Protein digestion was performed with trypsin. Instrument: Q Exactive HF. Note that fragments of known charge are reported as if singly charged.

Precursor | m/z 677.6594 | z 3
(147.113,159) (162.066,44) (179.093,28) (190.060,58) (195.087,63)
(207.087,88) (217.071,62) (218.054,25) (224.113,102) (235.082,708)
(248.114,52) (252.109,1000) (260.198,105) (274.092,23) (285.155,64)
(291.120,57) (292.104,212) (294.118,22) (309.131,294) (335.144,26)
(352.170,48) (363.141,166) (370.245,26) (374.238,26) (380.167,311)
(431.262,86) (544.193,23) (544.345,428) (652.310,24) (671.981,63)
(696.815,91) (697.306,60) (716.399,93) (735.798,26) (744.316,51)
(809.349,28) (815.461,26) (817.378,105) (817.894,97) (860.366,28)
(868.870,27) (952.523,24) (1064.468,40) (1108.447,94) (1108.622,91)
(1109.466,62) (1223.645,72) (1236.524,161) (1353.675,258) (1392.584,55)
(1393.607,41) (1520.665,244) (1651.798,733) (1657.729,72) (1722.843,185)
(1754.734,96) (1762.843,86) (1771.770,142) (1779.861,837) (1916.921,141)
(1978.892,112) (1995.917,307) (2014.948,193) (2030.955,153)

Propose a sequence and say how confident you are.
NHGAPSDEDRHVGDLGNIK [0.99]

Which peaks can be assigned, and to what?
mz,ion
147.113,y1 +K
260.198,y2 +I
374.238,y3 +N
431.262,y4 +G
544.345,y5 +L
716.399,y7 +GD
815.461,y8 +V
952.523,y9 +H
1108.622,y10 +R
1223.645,y11 +D
1651.798,y15
1722.843,y16 +A
1779.861,y17 +G
1916.921,y18 +H
252.109,b2 +NH
309.131,b3 +G
380.167,b4 +A
744.316,b14++
1657.729,b16 +LG
1771.770,b17 +N
817.894,y15-NH3++
1762.843,y17-NH3
235.082,b2-NH3
291.120,b3-H2O
292.104,b3-NH3
363.141,b4-NH3
735.798,b14-NH3++
1754.734,b17-NH3
224.113,a2
352.170,a4
671.981,precursor-NH3+++
2030.955,precursor
195.087,int. HG
285.155,int. LGN

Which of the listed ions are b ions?
b2, b3, b4, b14, b16 and b17.

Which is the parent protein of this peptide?
Superoxide dismutase [Cu-Zn] (BJF96_g5257, A0A2J8E0L2), residues 71 to 89.

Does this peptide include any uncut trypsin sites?
Missed cleavages: 1; C-terminal to R10.

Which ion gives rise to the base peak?
Ion b2 is the peak at m/z 252.109: the first 2 residues (NH), charge 1+.